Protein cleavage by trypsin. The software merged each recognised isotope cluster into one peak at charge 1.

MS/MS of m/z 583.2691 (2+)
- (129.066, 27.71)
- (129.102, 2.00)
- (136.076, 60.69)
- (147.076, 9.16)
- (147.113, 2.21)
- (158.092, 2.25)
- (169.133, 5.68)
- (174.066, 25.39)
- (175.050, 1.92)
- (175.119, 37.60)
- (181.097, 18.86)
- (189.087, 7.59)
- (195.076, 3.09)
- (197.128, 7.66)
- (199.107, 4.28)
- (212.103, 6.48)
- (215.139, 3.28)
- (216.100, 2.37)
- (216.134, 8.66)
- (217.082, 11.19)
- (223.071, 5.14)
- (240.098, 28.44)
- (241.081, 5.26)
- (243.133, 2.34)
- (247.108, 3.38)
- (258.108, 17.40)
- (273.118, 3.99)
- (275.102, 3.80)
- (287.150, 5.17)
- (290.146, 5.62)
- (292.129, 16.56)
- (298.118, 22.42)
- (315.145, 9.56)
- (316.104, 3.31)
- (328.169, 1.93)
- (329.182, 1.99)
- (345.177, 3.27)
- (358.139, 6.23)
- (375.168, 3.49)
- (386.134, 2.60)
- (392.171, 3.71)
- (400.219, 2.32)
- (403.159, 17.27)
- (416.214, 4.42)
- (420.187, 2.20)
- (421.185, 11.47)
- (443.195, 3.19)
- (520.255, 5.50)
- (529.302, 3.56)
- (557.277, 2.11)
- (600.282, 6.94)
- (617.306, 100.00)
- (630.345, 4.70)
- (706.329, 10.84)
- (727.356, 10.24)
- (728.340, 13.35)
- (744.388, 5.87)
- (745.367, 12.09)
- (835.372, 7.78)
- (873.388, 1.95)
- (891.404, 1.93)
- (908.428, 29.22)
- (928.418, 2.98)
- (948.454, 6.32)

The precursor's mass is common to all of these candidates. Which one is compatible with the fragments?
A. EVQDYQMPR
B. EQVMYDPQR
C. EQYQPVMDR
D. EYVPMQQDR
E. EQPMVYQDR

Chosen: C (EQYQPVMDR). b and y ion matches: 1 for A, 3 for B, 8 for C, 2 for D and 4 for E.

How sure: 0.99
Fragment assignments: y1 at 175.12 | y2 at 290.15 | y3 at 421.19 | y4 at 520.26 | y5 at 617.31 | y6 at 745.37 | y7 at 908.43 | b2 at 258.11 | y1-NH3 at 158.09 | y2-NH3 at 273.12 | y5-NH3 at 600.28 | y6-H2O at 727.36 | y6-NH3 at 728.34 | y7-NH3 at 891.40 | b2-H2O at 240.10 | b2-NH3 at 241.08 | b3-H2O at 403.16 | int. PV-CO at 169.13 | int. PV at 197.13 | int. QY at 292.13 | int. PVM at 328.17 | int. QYQ at 420.19 | int. PVMD at 443.20 | imm. Y at 136.08